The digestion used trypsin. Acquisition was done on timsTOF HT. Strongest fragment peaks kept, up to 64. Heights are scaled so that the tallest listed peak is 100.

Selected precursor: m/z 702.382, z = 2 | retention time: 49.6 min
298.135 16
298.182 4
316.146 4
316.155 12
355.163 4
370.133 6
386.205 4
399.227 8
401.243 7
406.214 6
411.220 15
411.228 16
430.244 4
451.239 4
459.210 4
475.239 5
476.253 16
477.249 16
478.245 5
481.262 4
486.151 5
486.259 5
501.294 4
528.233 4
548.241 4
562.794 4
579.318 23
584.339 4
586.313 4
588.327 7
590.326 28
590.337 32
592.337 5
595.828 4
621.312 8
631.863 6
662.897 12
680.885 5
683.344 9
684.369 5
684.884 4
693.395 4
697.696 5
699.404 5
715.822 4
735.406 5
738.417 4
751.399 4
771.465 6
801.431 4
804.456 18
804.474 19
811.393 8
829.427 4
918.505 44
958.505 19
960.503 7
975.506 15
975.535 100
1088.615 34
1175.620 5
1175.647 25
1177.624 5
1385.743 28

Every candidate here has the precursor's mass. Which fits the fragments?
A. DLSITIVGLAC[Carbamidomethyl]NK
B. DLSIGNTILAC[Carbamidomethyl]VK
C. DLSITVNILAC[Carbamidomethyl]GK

B, i.e. DLSIGNTILAC[Carbamidomethyl]VK. Matches among the b and y ions: 5 for A, 11 for B and 5 for C.

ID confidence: secure
Fragment annotation: 975.54 = y9 | 918.51 = y8 | 1088.62 = y10 | 590.34 = y5 | 1175.65 = y11 | 579.32 = y11-H2O++ | 804.47 = y7 | 958.51 = y9-NH3 | 298.14 = b3-H2O | 477.25 = y4 | 411.22 = b4-H2O | 683.34 = b7-H2O | 588.33 = y11++ | 406.21 = y3 | 486.26 = b5 | 316.15 = b3 | 451.24 = y8-NH3++ | 386.21 = IGNT internal